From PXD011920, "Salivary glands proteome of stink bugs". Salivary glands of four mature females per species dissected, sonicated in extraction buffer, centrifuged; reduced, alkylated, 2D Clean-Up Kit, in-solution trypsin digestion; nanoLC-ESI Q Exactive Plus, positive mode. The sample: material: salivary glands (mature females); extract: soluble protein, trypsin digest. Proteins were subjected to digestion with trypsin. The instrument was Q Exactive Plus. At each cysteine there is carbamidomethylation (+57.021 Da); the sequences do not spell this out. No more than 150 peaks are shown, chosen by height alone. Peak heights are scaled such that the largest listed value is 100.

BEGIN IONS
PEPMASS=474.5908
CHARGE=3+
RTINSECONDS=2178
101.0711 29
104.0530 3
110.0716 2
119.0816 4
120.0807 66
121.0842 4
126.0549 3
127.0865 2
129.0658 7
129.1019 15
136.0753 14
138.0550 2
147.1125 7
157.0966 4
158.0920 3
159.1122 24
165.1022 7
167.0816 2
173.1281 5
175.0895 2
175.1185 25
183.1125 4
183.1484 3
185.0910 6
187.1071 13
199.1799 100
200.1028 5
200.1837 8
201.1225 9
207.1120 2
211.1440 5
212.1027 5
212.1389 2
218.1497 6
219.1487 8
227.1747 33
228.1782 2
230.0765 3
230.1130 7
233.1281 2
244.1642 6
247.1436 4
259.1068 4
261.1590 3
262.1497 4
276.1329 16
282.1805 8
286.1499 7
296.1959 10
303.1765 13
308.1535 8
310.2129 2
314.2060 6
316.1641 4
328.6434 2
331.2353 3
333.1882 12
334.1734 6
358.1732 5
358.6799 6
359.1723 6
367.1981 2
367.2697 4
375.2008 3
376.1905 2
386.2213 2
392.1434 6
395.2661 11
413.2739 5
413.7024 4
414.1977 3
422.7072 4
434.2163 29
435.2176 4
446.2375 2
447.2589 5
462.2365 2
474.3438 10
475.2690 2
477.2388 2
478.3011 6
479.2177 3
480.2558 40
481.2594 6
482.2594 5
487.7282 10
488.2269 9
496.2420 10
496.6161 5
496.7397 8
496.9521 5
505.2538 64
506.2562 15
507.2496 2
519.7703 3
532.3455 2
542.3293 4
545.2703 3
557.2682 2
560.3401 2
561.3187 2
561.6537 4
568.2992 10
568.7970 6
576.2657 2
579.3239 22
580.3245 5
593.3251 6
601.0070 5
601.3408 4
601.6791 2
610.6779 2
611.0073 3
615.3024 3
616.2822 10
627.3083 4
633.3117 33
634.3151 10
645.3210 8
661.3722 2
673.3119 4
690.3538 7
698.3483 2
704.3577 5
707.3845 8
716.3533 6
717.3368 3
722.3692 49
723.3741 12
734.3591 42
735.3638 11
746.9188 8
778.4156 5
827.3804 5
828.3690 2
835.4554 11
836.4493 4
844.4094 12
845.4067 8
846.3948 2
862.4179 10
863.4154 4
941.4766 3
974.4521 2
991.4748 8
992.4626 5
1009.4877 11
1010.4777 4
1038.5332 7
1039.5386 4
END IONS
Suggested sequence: ILSVFQTQAMQR (0.99)
Modified residues: none
Chemical formula: C62H104N18O18S
Monoisotopic mass: 1420.7497 Da
Matched intensity: 60%
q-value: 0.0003
Order not shown by the fragments: none
Fragment assignments: 101.0711 imm Q | 104.0530 imm M | 120.0807 imm F | 121.0842 imm F 13C | 158.0920 y1-NH3 | 159.1122 int SV-CO | 173.1281 int LS-CO | 175.1185 y1 | 183.1125 int LS-H2O | 187.1071 int SV | 199.1799 a2 | 200.1028 int QA | 200.1837 a2 13C | 201.1225 int LS | 212.1027 int QT-H2O | 219.1487 int VF-CO | 227.1747 b2 | 228.1782 b2 13C | 230.1130 int QT | 247.1436 int VF | 276.1329 int FQ | 286.1499 y2-NH3 | 296.1959 b3-H2O | 303.1765 y2 | 314.2060 b3 | 316.1641 int SVF-H2O | 334.1734 int SVF | 358.1732 int QTQ | 358.6799 y6-H2O^2 | 359.1723 y6-NH3^2 | 375.2008 int VFQ | 395.2661 b4-H2O | 413.2739 b4 | 422.7072 y7-H2O^2 | 434.2163 y3 | 435.2176 y3 13C | 447.2589 int LSVF | 462.2365 int SVFQ | 496.2420 y8-H2O^2 | 496.7397 y8-H2O^2 13C | 505.2538 y4 | 506.2562 y4 13C | 532.3455 a5 | 542.3293 b5-H2O | 560.3401 b5 | 616.2822 y5-NH3 | 633.3117 y5 | 634.3151 y5 13C | 716.3533 y6-H2O | 717.3368 y6-NH3 | 734.3591 y6 | 735.3638 y6 13C | 844.4094 y7-H2O | 845.4067 y7-H2O 13C | 862.4179 y7 | 863.4154 y7 13C | 991.4748 y8-H2O | 992.4626 y8-NH3 | 1009.4877 y8